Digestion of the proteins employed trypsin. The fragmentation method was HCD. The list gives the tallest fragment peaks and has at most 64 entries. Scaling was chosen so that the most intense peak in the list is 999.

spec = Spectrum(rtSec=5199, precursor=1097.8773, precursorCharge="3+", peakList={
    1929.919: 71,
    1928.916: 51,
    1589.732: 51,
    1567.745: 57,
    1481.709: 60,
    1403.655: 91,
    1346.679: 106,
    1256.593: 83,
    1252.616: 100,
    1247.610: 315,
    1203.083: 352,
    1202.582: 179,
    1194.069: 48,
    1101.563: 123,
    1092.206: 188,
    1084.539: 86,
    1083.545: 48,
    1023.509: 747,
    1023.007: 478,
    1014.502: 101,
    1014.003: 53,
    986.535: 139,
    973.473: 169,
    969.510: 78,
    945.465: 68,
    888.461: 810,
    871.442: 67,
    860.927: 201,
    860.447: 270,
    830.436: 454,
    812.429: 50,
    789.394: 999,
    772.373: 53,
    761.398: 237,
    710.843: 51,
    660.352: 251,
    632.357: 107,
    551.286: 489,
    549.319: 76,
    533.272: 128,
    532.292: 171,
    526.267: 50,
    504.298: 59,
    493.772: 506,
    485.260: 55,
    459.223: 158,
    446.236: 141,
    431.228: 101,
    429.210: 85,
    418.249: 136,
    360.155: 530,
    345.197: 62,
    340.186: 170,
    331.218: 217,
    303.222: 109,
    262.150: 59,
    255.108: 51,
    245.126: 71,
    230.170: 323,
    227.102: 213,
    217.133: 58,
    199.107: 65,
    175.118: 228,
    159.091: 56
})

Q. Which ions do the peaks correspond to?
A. {"y(1) +R": 175.12, "y(2) +S": 262.15, "y(4) +PS": 446.24, "y(5) +S": 533.27, "y(8) +PSL": 830.44, "y(9) +R": 986.54, "y(9)++": 493.77, "y(10) +D": 1101.56, "y(10)++": 551.29, "y(13)++ +FGD": 710.84, "y(17)++": 973.47, "y(18)++ +V": 1023.01, "y(21)++ +PFD": 1202.58, "b(1) +(+229.16)-T": 331.22, "b(2) +S": 418.25, "b(3) +N": 532.29, "b(4) +Q": 660.35, "b(5) +E": 789.39, "b(6) +V": 888.46, "b(9) +PFD": 1247.61, "b(10) +V": 1346.68, "y(2)-NH3": 245.13, "y(4)-NH3": 429.21, "y(8)-H2O": 812.43, "y(9)-NH3": 969.51, "y(9)-NH3++": 485.26, "y(10)-H2O": 1083.55, "y(10)-NH3": 1084.54, "y(12)-NH3": 1256.59, "y(13)-NH3": 1403.66, "y(14)-NH3": 1589.73, "y(17)-NH3": 1928.92, "y(18)-H2O++": 1014.00, "y(18)-NH3++": 1014.50, "y(21)-NH3++": 1194.07, "b(5)-NH3": 772.37, "b(6)-NH3": 871.44, "a(1)": 303.22, "a(3)": 504.30, "a(4)": 632.36, "a(5)": 761.40, "prec-NH3+++": 1092.21, "internal PE-CO": 199.11, "internal PE": 227.10, "internal PEL": 340.19, "internal PFD": 360.16, "internal VPFD": 459.22, "internal PELW": 526.27, "immonium W": 159.09, "tag ion": 230.17, "y(18)++ isotope": 1023.51, "y(21)++ isotope": 1203.08, "y(17)-NH3 isotope": 1929.92}

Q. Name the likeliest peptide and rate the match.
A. (+229.16)-TSNQEVPFDVPELWFGDDRPSLSPSSR [secure]

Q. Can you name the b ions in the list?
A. b1, b2, b3, b4, b5, b6, b9 and b10.

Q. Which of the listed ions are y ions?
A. y1, y2, y4, y5, y8, y9, y10, y13, y17, y18 and y21.